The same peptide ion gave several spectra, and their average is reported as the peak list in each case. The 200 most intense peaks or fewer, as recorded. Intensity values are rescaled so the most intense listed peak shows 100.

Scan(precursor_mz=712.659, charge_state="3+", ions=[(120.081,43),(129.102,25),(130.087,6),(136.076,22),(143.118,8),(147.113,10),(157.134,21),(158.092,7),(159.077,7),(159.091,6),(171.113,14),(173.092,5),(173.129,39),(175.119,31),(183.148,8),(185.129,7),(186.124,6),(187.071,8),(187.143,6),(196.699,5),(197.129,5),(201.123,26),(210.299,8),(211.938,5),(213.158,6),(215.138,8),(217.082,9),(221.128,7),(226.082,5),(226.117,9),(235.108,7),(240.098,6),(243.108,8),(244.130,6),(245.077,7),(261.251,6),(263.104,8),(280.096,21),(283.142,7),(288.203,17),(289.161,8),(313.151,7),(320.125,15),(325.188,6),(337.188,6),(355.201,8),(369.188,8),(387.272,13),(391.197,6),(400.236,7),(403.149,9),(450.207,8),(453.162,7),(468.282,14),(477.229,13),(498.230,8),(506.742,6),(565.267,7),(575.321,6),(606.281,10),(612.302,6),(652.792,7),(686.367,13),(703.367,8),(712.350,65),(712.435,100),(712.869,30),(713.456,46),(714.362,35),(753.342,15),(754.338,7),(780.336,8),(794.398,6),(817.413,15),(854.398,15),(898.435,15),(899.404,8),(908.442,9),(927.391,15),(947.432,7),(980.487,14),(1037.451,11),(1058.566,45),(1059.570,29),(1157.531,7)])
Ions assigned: 147.113 is y(1) +K, 477.229 is y(4) +NTD, 606.281 is y(5) +E, 753.342 is y(6) +F, 854.398 is y(7) +T, 780.336 is b(7), 927.391 is b(8) +F, 130.087 is y(1)-NH3, 244.130 is y(2)-H2O, 173.092 is y(3)-H2O^2, 129.102 is a(2), 899.404 is a(8), 120.081 is Imm-F, 754.338 is y(6)+i
Leading candidate: GVEQHDNFLNQTFENTDK
ID confidence: 0.90
Could also be: none in contention
Molecular formula: C91H134N26O34
Theoretical neutral mass: 2134.9556 Da
Share of listed intensity explained: 16%
Order not shown by the fragments: G1-N7, L9-Q11, N15-D17

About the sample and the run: Species sampled: Escherichia coli. Fragmentation was carried out by HCD.